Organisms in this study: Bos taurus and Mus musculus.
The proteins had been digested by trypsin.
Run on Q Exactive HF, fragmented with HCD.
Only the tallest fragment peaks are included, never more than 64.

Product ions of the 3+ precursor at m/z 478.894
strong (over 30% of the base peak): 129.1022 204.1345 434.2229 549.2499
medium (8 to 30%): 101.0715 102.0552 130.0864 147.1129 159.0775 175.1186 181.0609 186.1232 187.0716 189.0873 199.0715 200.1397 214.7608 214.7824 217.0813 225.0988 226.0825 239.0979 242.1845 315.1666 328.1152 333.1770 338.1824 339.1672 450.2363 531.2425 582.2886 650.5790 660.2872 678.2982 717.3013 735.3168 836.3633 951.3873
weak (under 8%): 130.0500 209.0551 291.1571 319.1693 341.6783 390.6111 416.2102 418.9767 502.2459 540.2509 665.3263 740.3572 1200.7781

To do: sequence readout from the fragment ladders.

For the precursor at m/z 478.894 in charge state 3+, the neutral mass is 1433.660 Da.

y series | from C-terminus | start H2O + H+ (19.018):
y1 147.1129: +128.0951 = K
y2 204.1345: +57.0216 = G
y3 333.1770: +129.0425 = E
y4 434.2229: +101.0459 = T
y5 549.2499: +115.0270 = maybe D
y6 678.2982: +129.0483 = E
y7 735.3168: +57.0186 = G
y8 836.3633: +101.0465 = T
y9 951.3873: +115.0240 = D
Intact peptide (MH+) less the final y ion: 483.28 = an unassigned stretch

These singly charged ions give only part of the sequence: [483.28 Da]DTGE[115.0270 Da]TEGK.

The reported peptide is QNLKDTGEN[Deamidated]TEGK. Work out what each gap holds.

The gap of 483.28 is QNLK, calculated 483.281.
The gap of 115.0270 is N[Deamidated], calculated 115.027.
The peptide's calculated mass is 1433.663 Da.

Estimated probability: 0.99
Fragment ions: 101.07 (a1); 102.06 (Imm-E); 129.10 (y1-H2O); 130.09 (y1-NH3); 147.11 (y1); 159.08 (int TG); 186.12 (y2-H2O); 187.07 (int GE); 189.09 (int DT-CO); 199.07 (int DT-H2O); 204.13 (y2); 217.08 (int DT); 225.10 (b2-H2O); 226.08 (b2-NH3); 242.18 (int LK); 291.16 (b5-H2O++); 315.17 (y3-H2O); 333.18 (y3); 338.18 (b3-H2O); 339.17 (b3-NH3); 341.68 (b6-H2O++); 416.21 (y4-H2O); 434.22 (y4); 531.24 (y5-H2O); 540.25 (y10++); 549.25 (y5); 582.29 (b5-NH3); 660.29 (y6-H2O); 678.30 (y6); 717.30 (y7-H2O); 735.32 (y7); 740.36 (b7-NH3); 836.36 (y8); 951.39 (y9)